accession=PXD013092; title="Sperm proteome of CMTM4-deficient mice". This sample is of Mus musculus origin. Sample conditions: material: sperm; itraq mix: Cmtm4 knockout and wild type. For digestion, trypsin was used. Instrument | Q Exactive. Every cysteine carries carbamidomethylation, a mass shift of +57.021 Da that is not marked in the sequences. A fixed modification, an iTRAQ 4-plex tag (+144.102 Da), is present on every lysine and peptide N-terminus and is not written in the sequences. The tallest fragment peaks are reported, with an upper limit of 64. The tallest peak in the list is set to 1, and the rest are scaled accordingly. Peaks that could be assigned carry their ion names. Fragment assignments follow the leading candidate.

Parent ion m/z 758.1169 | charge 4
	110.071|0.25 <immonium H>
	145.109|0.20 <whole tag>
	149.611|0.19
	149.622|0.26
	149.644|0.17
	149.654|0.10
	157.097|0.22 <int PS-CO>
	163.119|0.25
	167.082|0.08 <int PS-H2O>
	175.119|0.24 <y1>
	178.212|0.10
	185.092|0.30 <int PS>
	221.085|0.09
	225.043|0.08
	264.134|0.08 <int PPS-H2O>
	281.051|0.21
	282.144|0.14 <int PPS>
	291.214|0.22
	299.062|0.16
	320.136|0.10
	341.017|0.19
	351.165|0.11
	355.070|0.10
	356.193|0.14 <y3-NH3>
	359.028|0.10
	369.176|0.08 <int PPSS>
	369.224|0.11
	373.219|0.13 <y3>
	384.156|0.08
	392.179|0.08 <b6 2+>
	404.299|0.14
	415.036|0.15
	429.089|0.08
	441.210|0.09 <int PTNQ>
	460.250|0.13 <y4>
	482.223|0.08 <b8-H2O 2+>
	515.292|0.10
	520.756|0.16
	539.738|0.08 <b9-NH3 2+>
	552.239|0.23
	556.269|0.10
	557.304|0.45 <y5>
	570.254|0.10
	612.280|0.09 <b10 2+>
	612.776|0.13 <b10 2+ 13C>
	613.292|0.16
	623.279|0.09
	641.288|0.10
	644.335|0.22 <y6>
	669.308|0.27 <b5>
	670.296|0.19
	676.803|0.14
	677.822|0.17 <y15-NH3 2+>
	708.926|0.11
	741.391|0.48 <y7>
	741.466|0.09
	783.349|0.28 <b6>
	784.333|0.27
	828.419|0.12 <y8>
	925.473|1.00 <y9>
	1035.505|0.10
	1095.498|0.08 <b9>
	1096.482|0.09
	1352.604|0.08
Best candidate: SNHADNPTNQQLPPSSGGSAPSPSPSPTR
Chance of being right: 0.90
PTMs: only the fixed ones | Formula: C122[13C]3H197N40[15N]O47 | Mass error: +0.9 ppm | Intensity explained: 52% | Backbone bonds with an ion: 12 of 28 | Taxon: Mus musculus | Observed mass: 3028.438 Da